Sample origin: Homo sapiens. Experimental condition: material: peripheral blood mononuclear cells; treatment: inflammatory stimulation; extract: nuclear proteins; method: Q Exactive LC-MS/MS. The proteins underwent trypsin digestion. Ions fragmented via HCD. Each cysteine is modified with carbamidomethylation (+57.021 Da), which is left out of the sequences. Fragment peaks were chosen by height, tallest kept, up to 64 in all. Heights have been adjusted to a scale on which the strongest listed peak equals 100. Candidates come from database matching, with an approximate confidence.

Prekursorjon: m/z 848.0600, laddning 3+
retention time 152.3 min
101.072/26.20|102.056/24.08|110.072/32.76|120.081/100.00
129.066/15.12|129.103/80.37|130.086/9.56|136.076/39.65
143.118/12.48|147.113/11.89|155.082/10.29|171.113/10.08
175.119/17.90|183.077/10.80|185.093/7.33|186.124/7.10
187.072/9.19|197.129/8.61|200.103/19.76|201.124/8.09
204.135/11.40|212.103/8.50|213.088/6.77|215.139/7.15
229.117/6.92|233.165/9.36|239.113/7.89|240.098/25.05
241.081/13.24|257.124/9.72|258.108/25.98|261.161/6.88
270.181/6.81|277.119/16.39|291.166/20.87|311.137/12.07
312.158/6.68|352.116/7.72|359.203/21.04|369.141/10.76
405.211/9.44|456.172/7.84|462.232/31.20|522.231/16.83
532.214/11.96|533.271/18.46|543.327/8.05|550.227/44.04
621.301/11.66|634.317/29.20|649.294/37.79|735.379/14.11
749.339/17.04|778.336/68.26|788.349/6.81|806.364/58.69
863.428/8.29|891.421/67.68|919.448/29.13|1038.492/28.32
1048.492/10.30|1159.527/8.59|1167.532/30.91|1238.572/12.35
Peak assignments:
147.113 → y1 +K
204.135 → y2 +G
291.166 → y3 +S
405.211 → y4 +N
462.232 → y5 +G
533.271 → y6 +A
634.317 → y7 +T
749.339 → y8 +D
806.364 → y9 +G
919.448 → y10 +L
1048.492 → y11 +E
550.227 → b5
649.294 → b6 +V
778.336 → b7 +E
891.421 → b8 +L
1038.492 → b9 +F
1167.532 → b10 +E
1238.572 → b11 +A
129.103 → y1-H2O
130.086 → y1-NH3
186.124 → y2-H2O
788.349 → y9-H2O
1159.527 → y12-NH3
532.214 → b5-H2O
522.231 → a5
621.301 → a6
863.428 → a8
129.066 → int. AG
143.118 → int. LG-CO
171.113 → int. LG
200.103 → int. AQ
201.124 → int. VE-CO
229.117 → int. VE
233.165 → int. LF-CO
240.098 → int. QE-H2O
257.124 → int. QQ
258.108 → int. QE
261.161 → int. LF
277.119 → int. FE
101.072 → immonium Q
102.056 → immonium E
110.072 → immonium H
120.081 → immonium F
Possible sequences:
#1 [Gln->pyro-Glu]-QVDSHVELFEAQQELGDTAGNSGK, 0.99
Modified residues: cyclisation to pyroglutamate on the N-terminus | Theoretical neutral mass: 2541.1619 Da | Precursor mass error: -1.5 ppm | Intensity explained: 81% | Bond coverage: 18 of 23 | Source protein: Inhibitor of growth protein 1 (ING1, Q9UK53) | Protein positions: 248-271 | Organism: Homo sapiens | Neutral mass: 2541.158 Da | Stretches of unproven order: Q1-H5